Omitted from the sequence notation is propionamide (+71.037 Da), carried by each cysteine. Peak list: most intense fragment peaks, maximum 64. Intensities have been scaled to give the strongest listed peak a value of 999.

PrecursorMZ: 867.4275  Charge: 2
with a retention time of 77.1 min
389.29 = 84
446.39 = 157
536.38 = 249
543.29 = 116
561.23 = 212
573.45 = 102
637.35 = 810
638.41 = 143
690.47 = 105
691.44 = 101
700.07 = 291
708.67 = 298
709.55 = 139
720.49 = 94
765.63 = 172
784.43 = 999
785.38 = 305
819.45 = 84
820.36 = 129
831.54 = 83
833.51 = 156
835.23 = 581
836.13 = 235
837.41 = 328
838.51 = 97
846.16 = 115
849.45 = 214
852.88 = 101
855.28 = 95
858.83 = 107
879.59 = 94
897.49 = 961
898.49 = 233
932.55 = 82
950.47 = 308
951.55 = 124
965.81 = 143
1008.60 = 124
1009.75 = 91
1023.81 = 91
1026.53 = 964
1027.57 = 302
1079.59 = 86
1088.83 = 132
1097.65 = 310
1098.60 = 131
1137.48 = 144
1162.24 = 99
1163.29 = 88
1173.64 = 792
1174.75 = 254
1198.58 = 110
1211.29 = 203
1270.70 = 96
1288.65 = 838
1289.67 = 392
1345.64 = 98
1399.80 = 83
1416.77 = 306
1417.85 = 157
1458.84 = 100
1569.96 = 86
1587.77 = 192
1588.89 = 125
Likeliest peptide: FGIQDFELFTM(+15.99)LEK
Confidence: 0.99
Modified residues: oxidation on M11
Chemical formula: C81H120N16O24S
Theoretical neutral mass: 1732.8382 Da
Precursor error: +1.3 ppm
Cleavages seen: 12 of 13
Protein: Glycoside hydrolase 123 catalytic domain-containing protein (CD630_25470, Q182N4)
Residues: 514-527
Interpreted peaks:
389.29  y3
446.39  b4
536.38  y4
543.29  b5-H2O
561.23  b5
637.35  y5
638.41  y5 isotope
765.63  y12 2+
784.43  y6
785.38  y6 isotope
819.45  b7-H2O
820.36  b7-NH3
837.41  b7
838.51  b7 isotope
897.49  y7
898.49  y7 isotope
932.55  b8-H2O
950.47  b8
951.55  b8 isotope
1026.53  y8
1027.57  y8 isotope
1079.59  b9-H2O
1097.65  b9
1098.60  b9 isotope
1173.64  y9
1174.75  y9 isotope
1198.58  b10
1288.65  y10
1289.67  y10 isotope
1345.64  b11
1416.77  y11
1417.85  y11 isotope
1458.84  b12
1587.77  b13
1588.89  b13 isotope

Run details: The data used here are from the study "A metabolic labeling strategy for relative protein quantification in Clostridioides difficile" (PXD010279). The sample originates from Clostridioides difficile 630. Sample details: strain: 630Δerm; material: cells; extract: cytosolic protein fraction; medium: brain heart infusion (BHI) complex medium; time: late exponential phase; internal standard: 15N-labelled cells grown on 15N-CDCM. Digested with trypsin. The instrument was LTQ Orbitrap Velos, and the fragmentation method was CID. Fragment tolerance: 0.5 m/z.